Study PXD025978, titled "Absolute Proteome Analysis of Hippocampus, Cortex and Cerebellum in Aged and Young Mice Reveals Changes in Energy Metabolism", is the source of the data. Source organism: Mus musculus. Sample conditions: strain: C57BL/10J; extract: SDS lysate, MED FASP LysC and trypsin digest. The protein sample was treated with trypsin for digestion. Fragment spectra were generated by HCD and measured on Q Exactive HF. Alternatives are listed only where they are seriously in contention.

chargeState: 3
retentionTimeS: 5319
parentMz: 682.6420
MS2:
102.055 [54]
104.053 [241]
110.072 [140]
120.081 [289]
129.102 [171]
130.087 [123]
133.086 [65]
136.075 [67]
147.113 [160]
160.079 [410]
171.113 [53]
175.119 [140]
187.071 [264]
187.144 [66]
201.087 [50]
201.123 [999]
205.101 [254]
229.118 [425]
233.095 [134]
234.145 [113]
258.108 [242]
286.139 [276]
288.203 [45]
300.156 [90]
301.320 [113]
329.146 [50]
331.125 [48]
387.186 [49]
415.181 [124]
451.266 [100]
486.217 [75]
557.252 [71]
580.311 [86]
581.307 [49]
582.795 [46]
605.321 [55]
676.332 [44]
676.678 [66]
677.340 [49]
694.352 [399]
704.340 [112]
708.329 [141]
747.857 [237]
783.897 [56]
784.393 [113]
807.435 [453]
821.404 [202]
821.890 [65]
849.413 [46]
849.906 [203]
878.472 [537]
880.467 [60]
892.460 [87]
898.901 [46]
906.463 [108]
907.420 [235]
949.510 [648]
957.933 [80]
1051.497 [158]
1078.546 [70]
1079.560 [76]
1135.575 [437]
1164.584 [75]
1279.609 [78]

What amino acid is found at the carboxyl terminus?
That is lysine (K).

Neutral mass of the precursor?
The expression (m/z − 1.00728) × 3 evaluates to 2044.904 Da.

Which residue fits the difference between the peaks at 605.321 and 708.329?
The interval measures 103.008 and matches cysteine (C), residue mass 103.009.

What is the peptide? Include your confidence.
MTN[+0.9840]GFSGADLTEICQRACK
Chance of being right: 98%

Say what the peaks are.
120.081 imm(F), 205.101 a2+, 104.053 imm(M), 747.857 y14++, 907.420 y17++, 849.906 y16++, 821.404 y7+, 129.102 y1-H2O+, 147.113 y1+, 1051.497 y9+, 708.329 y6+, 233.095 b2+, 130.087 y1-NH3+, 704.340 y13++, 300.156 ADL internal, 957.933 y18++, 1279.609 y11+, 1164.584 y10+, 605.321 y5+, 102.055 imm(E), 331.125 SGAD internal, 898.901 b17++, 582.795 y10++

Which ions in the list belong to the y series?
y1, y5, y6, y7, y9, y10, y11, y13, y14, y16, y17 and y18.

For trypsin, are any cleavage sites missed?
1, namely after R16.

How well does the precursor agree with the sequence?
Computed m/z 682.6412, giving +1.2 ppm error.

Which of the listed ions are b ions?
b2 and b17.